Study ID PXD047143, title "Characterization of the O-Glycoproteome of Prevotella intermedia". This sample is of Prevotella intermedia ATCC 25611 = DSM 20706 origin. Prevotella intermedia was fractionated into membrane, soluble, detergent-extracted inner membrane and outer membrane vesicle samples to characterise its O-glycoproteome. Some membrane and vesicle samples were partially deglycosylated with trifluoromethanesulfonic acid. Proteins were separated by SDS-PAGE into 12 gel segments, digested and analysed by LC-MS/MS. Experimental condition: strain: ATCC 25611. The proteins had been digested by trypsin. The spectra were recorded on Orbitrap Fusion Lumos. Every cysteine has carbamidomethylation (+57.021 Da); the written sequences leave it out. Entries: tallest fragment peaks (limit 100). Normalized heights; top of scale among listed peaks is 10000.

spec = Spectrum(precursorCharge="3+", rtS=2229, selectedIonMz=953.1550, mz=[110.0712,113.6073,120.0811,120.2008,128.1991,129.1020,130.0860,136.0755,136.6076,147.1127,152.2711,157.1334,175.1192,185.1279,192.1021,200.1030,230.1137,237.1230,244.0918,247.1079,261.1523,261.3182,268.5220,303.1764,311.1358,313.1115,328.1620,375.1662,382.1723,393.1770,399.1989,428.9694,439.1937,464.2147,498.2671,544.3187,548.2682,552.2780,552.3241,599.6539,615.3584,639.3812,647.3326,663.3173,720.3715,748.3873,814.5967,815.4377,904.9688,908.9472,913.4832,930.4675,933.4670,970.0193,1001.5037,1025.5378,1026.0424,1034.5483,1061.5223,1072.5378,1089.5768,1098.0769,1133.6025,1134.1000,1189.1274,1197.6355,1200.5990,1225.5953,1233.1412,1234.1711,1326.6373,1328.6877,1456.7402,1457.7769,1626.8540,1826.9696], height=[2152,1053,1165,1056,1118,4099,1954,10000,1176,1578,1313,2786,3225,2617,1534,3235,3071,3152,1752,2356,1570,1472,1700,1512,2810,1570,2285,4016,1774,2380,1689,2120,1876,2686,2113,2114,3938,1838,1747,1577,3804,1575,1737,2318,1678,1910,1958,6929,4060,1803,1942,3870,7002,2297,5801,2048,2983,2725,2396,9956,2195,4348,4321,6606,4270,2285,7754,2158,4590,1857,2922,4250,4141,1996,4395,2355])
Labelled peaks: 136.0755 [Y immonium] | 1072.5378 [y10] | 1200.5990 [y11] | 815.4377 [y7] | 1134.1000 [y21++ 13C] | 1001.5037 [y9] | 1233.1412 [y23++] | 1626.8540 [y15] | 1098.0769 [y20++] | 1133.6025 [y21++] | 1189.1274 [y22-NH3++] | 1328.6877 [y12] | 1456.7402 [y13] | 904.9688 [y17-NH3++] | 375.1662 [b3-H2O] | 930.4675 [y8] | 615.3584 [y5] | 200.1030 [int. QA] | 175.1192 [y1] | 237.1230 [a2] | 230.1137 [int. TQ] | 1026.0424 [y19-NH3++ 13C] | 157.1334 [int. AL-CO] | 464.2147 [b4] | 185.1279 [int. AL] | 393.1770 [b3] | 247.1079 [b2-H2O] | 663.3173 [b6] | 970.0193 [y18++] | 328.1620 [int. QAQ] | 1197.6355 [y22++] | 1089.5768 [y20-NH3++] | 544.3187 [y4] | 498.2671 [int. QQIQ] | 1025.5378 [y19-NH3++] | 913.4832 [y17++] | 399.1989 [int. QAQA] | 720.3715 [y13-NH3++] | 303.1764 [y2]
Proposed sequence: YTQAQAQQIQAGIQKQAADAEALQQR, probability 99%
Calculated monoisotopic mass: 2856.4478 Da | Error: -1.6 ppm | Explained intensity: 66% | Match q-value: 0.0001 | Precursor neutral mass: 2856.443 Da | Residues whose order the peaks leave open: Y1-Q3, Q10-A11, G12-I13, A20-E21, L23-Q24